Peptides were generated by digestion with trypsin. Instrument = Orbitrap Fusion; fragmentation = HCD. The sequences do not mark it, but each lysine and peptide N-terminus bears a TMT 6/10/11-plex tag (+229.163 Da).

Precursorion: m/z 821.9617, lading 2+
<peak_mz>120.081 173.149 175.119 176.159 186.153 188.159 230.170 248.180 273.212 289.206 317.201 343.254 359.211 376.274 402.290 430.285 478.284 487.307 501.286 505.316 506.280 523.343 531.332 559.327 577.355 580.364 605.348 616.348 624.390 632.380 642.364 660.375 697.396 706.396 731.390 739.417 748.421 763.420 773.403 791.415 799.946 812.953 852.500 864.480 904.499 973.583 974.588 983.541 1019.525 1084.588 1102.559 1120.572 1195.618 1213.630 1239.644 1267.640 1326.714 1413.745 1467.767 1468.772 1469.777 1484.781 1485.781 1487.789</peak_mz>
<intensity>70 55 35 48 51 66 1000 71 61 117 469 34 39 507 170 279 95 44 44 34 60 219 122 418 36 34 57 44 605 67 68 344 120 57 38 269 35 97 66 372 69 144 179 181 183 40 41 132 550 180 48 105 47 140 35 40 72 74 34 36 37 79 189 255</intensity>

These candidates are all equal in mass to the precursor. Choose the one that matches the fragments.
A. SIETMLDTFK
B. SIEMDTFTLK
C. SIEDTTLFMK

Option: A; peptide: SIETMLDTFK. Match counts for b and y ions: 18 for A, 8 for B and 8 for C.

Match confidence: 0.99
Peak annotations:
120.081 imm(F)
230.170 intact tag
289.206 a1
317.201 b1
376.274 y1
402.290 a2
430.285 b2
523.343 y2
531.332 a3
559.327 b3
624.390 y3
632.380 a4
642.364 b4-H2O
660.375 b4
739.417 y4
763.420 a5
773.403 b5-H2O
791.415 b5
812.953 p-H2O++
852.500 y5
904.499 b6
983.541 y6
1019.525 b7
1084.588 y7
1102.559 b8-H2O
1120.572 b8
1195.618 y8-H2O
1213.630 y8
1239.644 a9
1267.640 b9
1326.714 y9